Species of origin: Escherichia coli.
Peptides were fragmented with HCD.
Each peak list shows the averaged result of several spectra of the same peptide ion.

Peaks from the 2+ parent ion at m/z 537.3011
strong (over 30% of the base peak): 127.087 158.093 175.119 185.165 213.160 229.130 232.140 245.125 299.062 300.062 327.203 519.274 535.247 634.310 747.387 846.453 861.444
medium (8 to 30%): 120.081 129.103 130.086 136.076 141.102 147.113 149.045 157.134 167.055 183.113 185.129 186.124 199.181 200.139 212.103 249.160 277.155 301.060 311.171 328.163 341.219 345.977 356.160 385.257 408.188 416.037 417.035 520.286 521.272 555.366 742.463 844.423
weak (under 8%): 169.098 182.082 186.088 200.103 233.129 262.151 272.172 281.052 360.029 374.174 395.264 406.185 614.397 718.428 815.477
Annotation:
175.119 → y1+
232.140 → y2+
535.247 → y5+
634.310 → y6+
861.444 → y8+
213.160 → b2+
327.203 → b3+
158.093 → y1-NH3+
844.423 → y8-NH3+
185.165 → a2+
341.219 → LNL internal
Peptide candidates: {"VLNLVSTDGR": "almost certain"}
PTMs: none | Elemental formula: C45H80N14O16 | Monoisotopic mass: 1072.5877 Da | Taxon: Escherichia coli | Residues the ladder does not order: V1-L2, S6-D8